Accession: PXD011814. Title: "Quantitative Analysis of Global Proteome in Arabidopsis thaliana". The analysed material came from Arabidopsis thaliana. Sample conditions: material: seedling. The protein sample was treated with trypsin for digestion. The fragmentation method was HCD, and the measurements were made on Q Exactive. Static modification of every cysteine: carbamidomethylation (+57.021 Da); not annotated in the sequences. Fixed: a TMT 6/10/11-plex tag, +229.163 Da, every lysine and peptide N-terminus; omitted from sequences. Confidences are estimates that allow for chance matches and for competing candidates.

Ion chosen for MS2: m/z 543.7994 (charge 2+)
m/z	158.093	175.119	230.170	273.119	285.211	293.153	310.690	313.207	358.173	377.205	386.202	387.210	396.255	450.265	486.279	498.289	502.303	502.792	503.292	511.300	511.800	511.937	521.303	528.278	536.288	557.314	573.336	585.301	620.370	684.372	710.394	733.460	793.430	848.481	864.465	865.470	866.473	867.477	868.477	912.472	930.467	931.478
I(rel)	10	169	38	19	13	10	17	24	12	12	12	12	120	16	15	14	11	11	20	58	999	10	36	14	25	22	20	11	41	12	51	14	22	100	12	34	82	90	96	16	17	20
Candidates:
#1 HM(+15.99)VALDR	70%
#2 M(+15.99)HVALDR	10%
#3 HM(+15.99)AVLDR	10%
Measured neutral mass: 1085.584 Da
Assigned peaks (first sequence): 158.09 = y1-NH3, 175.12 = y1, 230.17 = tag ion, 273.12 = y2-NH3, 386.20 = y3-NH3, 450.27 = b2-CH4SO, 486.28 = a2, 511.80 = precursor-CH4SO^2+, 573.34 = y5, 620.37 = b4-CH4SO, 684.37 = b4, 733.46 = b5-CH4SO, 848.48 = b6-CH4SO, 912.47 = b6